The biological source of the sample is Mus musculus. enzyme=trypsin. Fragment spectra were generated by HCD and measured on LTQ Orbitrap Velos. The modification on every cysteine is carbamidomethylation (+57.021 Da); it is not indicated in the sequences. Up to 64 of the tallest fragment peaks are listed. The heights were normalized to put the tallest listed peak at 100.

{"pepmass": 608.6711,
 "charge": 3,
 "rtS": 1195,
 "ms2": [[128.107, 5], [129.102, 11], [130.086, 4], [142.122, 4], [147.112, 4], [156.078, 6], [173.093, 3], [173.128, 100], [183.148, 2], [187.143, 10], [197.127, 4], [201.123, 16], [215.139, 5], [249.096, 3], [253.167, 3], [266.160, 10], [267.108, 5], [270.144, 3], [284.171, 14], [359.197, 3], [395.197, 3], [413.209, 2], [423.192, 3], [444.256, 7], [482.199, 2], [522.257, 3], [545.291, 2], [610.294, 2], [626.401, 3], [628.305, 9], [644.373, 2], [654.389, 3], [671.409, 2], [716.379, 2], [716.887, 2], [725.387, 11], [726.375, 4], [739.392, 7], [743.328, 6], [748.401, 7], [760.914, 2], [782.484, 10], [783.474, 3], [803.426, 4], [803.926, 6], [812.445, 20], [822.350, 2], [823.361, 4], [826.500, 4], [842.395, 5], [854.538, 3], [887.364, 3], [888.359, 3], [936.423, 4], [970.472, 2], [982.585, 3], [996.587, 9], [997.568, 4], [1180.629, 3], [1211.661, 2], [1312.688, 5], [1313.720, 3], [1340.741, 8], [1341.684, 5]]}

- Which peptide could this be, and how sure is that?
  SLSSLRPIKVDSQEHK
How sure: 99%
Not ruled out: none

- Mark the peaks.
  y1-H2O at 129.10, y1-NH3 at 130.09, y1 at 147.11, a2 at 173.13, b2 at 201.12, internal EH-H2O at 249.10, y2-H2O at 266.16, internal EH at 267.11, b3-H2O at 270.14, y2 at 284.17, y3-H2O at 395.20, y3 at 413.21, internal SSLR at 444.26, internal SQEH at 482.20, y5-H2O at 610.29, y5 at 628.31, b6 at 644.37, y12-NH3++ at 716.89, y6 at 743.33, y14-H2O++ at 803.43, y14-NH3++ at 803.93, y14++ at 812.45, y7 at 842.40, y10 at 1180.63